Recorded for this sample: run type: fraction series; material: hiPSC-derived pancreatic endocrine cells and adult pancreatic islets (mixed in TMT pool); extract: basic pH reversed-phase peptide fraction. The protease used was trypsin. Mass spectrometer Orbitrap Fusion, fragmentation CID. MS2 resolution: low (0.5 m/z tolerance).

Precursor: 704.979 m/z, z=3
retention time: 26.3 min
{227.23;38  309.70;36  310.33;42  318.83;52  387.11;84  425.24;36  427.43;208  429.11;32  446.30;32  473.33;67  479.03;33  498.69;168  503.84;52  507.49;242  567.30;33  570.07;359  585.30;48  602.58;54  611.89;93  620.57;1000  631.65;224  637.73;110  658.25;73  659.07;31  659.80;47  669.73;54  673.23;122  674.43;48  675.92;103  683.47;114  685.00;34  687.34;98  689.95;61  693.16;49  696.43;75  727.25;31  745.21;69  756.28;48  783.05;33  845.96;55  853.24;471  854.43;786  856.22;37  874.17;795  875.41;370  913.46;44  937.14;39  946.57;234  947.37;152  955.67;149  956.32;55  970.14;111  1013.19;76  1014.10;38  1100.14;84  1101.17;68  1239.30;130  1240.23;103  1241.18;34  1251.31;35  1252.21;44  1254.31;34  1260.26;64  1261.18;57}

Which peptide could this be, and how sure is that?
* (tmt)-GPNC(cam)SEPEC(cam)PGNC(cam)HLR, 0.99

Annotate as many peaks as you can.
* 498.69 = y8-NH3(2+)
* 507.49 = y8(2+)
* 620.57 = y10(2+)
* 658.25 = b4
* 659.07 = b4 iso1
* 745.21 = b5
* 853.24 = y7
* 874.17 = b6
* 970.14 = b15(2+)
* 1013.19 = y8
* 1014.10 = y8 iso1
* 1239.30 = y10
* 1240.23 = y10 iso1
* 1260.26 = b9
* 1261.18 = b9 iso1

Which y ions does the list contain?
y7, y8 and y10.

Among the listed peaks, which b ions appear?
b4, b5, b6, b9 and b15.

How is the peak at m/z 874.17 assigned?
That's b6 at m/z 874.17, in other words the first 6 residues (GPNCSE), charge 1+.

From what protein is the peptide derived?
Tenascin (TNC, P24821), residues 182 to 197.